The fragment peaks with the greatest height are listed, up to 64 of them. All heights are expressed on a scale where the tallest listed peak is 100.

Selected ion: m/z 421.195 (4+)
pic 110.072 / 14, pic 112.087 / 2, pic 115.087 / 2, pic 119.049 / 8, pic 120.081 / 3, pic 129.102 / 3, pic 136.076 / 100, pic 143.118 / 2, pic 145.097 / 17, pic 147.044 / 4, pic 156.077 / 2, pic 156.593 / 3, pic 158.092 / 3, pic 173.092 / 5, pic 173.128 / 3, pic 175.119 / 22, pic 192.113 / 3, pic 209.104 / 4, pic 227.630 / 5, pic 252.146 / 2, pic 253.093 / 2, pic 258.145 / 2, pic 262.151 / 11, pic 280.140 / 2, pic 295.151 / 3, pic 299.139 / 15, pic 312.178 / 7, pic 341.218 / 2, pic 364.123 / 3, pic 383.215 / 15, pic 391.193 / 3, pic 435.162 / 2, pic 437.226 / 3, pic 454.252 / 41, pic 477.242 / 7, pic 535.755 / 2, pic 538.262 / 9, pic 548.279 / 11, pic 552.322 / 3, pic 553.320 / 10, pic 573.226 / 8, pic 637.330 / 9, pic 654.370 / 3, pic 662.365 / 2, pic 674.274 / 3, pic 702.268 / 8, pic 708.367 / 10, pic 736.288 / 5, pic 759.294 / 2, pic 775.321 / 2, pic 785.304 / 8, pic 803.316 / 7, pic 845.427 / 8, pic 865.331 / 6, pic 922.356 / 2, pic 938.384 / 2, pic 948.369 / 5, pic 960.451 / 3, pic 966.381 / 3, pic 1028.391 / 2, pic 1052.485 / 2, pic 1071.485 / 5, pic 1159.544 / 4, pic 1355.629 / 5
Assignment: YYGDREDETVAAHR
Probability correct: 99%
Modifications: none | Share of listed intensity explained: 55% | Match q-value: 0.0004 | Neutral mass: 1680.751 Da | Order not fixed by the main ion series: G3-E8
Fragment matches:
pic 110.072 / 14 [immonium H], pic 112.087 / 2 [immonium R-17], pic 115.087 / 2 [?], pic 119.049 / 8 [?], pic 120.081 / 3 [?], pic 129.102 / 3 [?], pic 136.076 / 100 [immonium Y], pic 143.118 / 2 [?], pic 145.097 / 17 [?], pic 147.044 / 4 [?], pic 156.077 / 2 [?], pic 156.593 / 3 [y2^2], pic 158.092 / 3 [y1-17], pic 173.092 / 5 [?], pic 173.128 / 3 [?], pic 175.119 / 22 [y1], pic 192.113 / 3 [y3^2], pic 209.104 / 4 [internal AH], pic 227.630 / 5 [y4^2], pic 252.146 / 2 [?], pic 253.093 / 2 [?], pic 258.145 / 2 [?], pic 262.151 / 11 [?], pic 280.140 / 2 [internal AAH], pic 295.151 / 3 [y2-17], pic 299.139 / 15 [a2], pic 312.178 / 7 [y2], pic 341.218 / 2 [?], pic 364.123 / 3 [?], pic 383.215 / 15 [y3], pic 391.193 / 3 [?], pic 435.162 / 2 [?], pic 437.226 / 3 [y4-17], pic 454.252 / 41 [y4], pic 477.242 / 7 [?], pic 535.755 / 2 [?], pic 538.262 / 9 [?], pic 548.279 / 11 [?], pic 552.322 / 3 [?], pic 553.320 / 10 [y5], pic 573.226 / 8 [?], pic 637.330 / 9 [?], pic 654.370 / 3 [y6], pic 662.365 / 2 [?], pic 674.274 / 3 [?], pic 702.268 / 8 [?], pic 708.367 / 10 [?], pic 736.288 / 5 [?], pic 759.294 / 2 [?], pic 775.321 / 2 [?], pic 785.304 / 8 [?], pic 803.316 / 7 [?], pic 845.427 / 8 [?], pic 865.331 / 6 [?], pic 922.356 / 2 [?], pic 938.384 / 2 [?], pic 948.369 / 5 [?], pic 960.451 / 3 [?], pic 966.381 / 3 [?], pic 1028.391 / 2 [b8], pic 1052.485 / 2 [?], pic 1071.485 / 5 [?], pic 1159.544 / 4 [?], pic 1355.629 / 5 [y12]

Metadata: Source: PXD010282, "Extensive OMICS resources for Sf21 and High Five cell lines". Species listed for the study: Spodoptera frugiperda and Trichoplusia ni. Recorded for this sample: strain: Sf21; material: cells; extract: tryptic peptides, high pH reversed-phase prefractionated; method: MaxQuant Andromeda peak list, HCD FTMS. Proteolysis: trypsin. Charge deconvolution was applied to those fragments whose charge was readable.